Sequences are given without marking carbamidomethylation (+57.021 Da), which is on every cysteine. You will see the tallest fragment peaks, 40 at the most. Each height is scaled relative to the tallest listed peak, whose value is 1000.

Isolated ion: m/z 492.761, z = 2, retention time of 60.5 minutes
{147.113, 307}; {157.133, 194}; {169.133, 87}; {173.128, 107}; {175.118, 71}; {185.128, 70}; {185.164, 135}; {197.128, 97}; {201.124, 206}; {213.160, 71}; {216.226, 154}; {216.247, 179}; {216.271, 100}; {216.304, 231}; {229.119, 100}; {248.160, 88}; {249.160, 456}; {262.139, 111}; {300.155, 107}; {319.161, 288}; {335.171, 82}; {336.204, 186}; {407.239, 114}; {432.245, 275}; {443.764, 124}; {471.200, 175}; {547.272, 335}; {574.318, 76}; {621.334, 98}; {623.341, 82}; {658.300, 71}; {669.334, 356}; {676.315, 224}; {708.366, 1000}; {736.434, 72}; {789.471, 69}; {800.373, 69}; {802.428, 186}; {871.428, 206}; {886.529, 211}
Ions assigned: y6 at 708.366 | a2 at 249.160 | y7 at 871.428 | y5 at 621.334 | y1 at 175.118
Peptide: LYSEFLGR
Estimated probability: 98%
Modifications: none | Chemical formula: C46H69N11O13 | Monoisotopic mass: 983.5076 Da | Share of listed intensity explained: 26% | Bonds covered: 4 of 7 | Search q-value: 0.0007 | Neutral mass: 983.507 Da | Stretches of unproven order: E4-G7
Probably co-isolated: VVHAFDMEDLGDK (3+), giving y1 at 147.113 | y2 at 262.139 | y3 at 319.161 | b3 at 336.204 | b4 at 407.239 | y4 at 432.245 | y5 at 547.272 | b6 at 669.334 | y6 at 676.315 | b7 at 800.373

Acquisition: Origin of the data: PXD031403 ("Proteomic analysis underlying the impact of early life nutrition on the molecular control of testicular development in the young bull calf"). The sample was obtained from Bos taurus. The proteins underwent trypsin digestion. Tandem mass spectra were obtained on Q Exactive by means of HCD fragmentation.